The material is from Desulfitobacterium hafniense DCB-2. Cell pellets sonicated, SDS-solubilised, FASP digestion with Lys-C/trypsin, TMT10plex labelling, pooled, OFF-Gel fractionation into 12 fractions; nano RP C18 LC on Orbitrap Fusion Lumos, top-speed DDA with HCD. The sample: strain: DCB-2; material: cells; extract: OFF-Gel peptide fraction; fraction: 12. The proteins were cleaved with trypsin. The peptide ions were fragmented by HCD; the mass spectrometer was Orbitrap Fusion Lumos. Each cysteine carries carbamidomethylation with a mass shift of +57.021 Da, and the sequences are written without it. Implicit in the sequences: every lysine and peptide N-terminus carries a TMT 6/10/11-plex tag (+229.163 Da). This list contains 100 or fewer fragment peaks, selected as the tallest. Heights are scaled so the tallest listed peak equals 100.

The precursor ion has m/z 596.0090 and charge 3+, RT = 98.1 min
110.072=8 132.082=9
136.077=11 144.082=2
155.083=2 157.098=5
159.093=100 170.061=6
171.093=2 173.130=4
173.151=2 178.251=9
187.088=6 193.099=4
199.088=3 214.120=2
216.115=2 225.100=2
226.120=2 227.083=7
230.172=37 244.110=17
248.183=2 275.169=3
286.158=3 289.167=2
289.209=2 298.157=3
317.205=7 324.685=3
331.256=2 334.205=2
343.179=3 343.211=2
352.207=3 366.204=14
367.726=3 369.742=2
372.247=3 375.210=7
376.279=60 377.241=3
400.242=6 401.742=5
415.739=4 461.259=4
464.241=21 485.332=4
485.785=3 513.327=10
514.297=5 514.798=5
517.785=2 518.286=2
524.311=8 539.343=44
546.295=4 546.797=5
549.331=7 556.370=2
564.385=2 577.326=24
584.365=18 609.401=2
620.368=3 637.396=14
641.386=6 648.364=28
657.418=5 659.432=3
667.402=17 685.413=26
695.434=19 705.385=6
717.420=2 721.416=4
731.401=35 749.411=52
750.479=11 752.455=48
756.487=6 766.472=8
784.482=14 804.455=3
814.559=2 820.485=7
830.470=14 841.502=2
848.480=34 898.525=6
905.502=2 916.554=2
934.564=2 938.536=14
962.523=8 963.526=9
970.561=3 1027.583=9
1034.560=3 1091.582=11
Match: SM(ox)LATVWGVGYK
Match probability: 0.99
PTMs: oxidation on M2; Elemental formula: C77[13C]8H134N16[15N]2O21S; Calculated mass: 1784.9901 Da; Share of listed intensity explained: 71%; Backbone bonds with an ion: 10 of 11; From protein: Stage 0 sporulation protein A homolog (Dhaf_3739, B8FRJ5); Location: 211-222; Protein's organism: Desulfitobacterium hafniense; Order not fixed by the main ion series: V9-G10
Peak assignments:
mz,ion
376.279,y1+
539.343,y2+
695.434,y4+
752.455,y5+
938.536,y6+
317.205,b1+
464.241,b2+
577.326,b3+
648.364,b4+
749.411,b5+
848.480,b6+
1034.560,b7+
1091.582,b8+
461.259,y6-NH3++
400.242,b2-CH4SO+
513.327,b3-CH4SO+
584.365,b4-CH4SO+
685.413,b5-CH4SO+
731.401,b5-H2O+
784.482,b6-CH4SO+
830.470,b6-H2O+
970.561,b7-CH4SO+
1027.583,b8-CH4SO+
289.209,a1+
549.331,a3+
620.368,a4+
721.416,a5+
820.485,a6+
157.098,internal GV
214.120,internal GVG
216.115,internal WG-CO
244.110,internal WG
286.158,internal VW
343.179,internal VWG
136.077,imm(Y)
159.093,imm(W)
230.172,whole tag